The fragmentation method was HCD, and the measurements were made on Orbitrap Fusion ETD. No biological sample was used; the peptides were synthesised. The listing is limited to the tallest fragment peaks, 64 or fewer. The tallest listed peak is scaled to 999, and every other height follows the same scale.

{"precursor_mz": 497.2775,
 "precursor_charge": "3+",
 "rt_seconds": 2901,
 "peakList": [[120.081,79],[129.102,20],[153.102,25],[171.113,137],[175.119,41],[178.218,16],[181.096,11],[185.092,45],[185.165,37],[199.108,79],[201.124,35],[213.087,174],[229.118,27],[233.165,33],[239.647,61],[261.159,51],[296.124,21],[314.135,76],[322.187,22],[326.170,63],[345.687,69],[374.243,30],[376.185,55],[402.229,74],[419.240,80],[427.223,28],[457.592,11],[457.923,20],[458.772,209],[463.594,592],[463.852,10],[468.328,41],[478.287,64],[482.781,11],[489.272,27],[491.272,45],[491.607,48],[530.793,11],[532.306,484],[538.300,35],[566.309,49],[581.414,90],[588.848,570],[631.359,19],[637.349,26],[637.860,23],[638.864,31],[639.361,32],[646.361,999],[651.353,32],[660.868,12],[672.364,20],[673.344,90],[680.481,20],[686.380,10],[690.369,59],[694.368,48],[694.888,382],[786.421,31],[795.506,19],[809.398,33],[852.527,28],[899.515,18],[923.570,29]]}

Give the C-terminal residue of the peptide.
Arginine, symbol R.

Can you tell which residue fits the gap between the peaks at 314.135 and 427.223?
Difference 113.088, in line with leucine or isoleucine (L/I) (residue mass 113.084).

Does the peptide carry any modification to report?
No, none to report.

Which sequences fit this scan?
TPDLFLLPDRFR, probability 0.99

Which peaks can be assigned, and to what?
y1 175.119 | y2 322.187 | y3 478.287 | y3^2+ 239.647 | y5 690.369 | y5^2+ 345.687 | y6^2+ 402.229 | y7^2+ 458.772 | y8^2+ 532.306 | y9^2+ 588.848 | y10^2+ 646.361 | y11^2+ 694.888 | y11^3+ 463.594 | b2 199.108 | b3 314.135 | b4 427.223 | y5-H2O 672.364 | y5-NH3 673.344 | y6-NH3 786.421 | y7-NH3 899.515 | y11-NH3^2+ 686.380 | b2-H2O 181.096 | b3-H2O 296.124 | a2 171.113 | parent-H2O^3+ 491.272 | parent-NH3^3+ 491.607 | internal PD-CO 185.092 | internal DL-CO 201.124 | internal PD 213.087 | internal DL 229.118 | internal LF-CO 233.165 | internal LF 261.159 | internal PDL 326.170 | internal LFL 374.243 | internal DLF 376.185 | internal DLFL 489.272 | immonium F 120.081